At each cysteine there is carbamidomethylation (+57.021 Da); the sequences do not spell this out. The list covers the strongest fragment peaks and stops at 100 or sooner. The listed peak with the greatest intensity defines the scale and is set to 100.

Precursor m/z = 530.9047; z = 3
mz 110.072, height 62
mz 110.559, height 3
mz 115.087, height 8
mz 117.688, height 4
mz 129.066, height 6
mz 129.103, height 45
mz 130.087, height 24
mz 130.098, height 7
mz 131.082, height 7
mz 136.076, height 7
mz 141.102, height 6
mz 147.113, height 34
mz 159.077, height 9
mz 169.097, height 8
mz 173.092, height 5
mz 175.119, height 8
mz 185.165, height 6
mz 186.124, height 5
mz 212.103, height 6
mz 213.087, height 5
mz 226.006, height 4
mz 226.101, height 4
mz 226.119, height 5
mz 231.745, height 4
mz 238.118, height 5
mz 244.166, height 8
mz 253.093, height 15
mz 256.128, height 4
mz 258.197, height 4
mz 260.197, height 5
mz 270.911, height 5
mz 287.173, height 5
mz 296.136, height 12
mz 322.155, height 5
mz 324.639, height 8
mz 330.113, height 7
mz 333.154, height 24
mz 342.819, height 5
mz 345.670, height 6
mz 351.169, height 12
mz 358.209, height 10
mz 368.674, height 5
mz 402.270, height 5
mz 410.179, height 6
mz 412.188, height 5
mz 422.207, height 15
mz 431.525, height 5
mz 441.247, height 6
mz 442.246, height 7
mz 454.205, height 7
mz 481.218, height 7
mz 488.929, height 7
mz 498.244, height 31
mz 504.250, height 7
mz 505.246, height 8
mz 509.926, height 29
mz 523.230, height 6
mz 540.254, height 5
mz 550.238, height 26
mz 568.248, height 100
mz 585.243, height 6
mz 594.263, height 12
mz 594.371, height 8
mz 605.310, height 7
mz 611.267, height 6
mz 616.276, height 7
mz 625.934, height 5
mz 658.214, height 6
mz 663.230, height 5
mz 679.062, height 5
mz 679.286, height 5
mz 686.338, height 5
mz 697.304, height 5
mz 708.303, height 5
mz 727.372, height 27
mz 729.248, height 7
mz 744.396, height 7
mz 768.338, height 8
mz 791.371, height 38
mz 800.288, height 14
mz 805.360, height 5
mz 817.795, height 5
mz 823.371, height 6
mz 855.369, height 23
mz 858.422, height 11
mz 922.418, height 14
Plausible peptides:
1. SAHGTNPASAQM(+15.99)AGM(+15.99)K (99%)
Elemental formula: C62H103N21O24S2 | Theoretical neutral mass: 1589.6926 Da | Precursor mass error: -0.2 ppm | Intensity explained: 58% | Bonds covered: 11 of 15 | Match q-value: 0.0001 | Source protein: Glycine cleavage system P protein (GLDC, A0A671UIU6) | Position in protein: 662-677 | Species: Sparus aurata | Measured neutral mass: 1589.692 Da
Marked peaks: {"H immonium": 110.072, "internal AG": 129.066, "y1-18": 129.103, "y1-17": 130.087, "a2": 131.082, "internal PA-28": 141.102, "y1": 147.113, "b2": 159.077, "internal PA": 169.097, "internal NP": 212.103, "internal PAS-18": 238.118, "internal PAS": 256.128, "y3-64": 287.173, "b3": 296.136, "b7-17^2": 324.639, "b7^2": 333.154, "y3": 351.169, "y4-64": 358.209, "b8^2": 368.674, "internal HGTN": 410.179, "b9^2": 412.188, "y4": 422.207, "b5": 454.205, "y5-64": 505.246, "a6": 540.254, "b6-18": 550.238, "b6": 568.248, "y12-17^2": 611.267, "y6": 697.304, "y14-17^2": 708.303, "y7": 768.338, "y8-64": 791.371, "b9-18": 805.360, "b9": 823.371, "y8": 855.369}

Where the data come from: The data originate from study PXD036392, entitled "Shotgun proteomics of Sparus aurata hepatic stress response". organism=Sparus aurata. Conditions of this sample: material: liver; trial: overcrowding; time: 54 days. Protease: trypsin. The measurements were made on Q Exactive.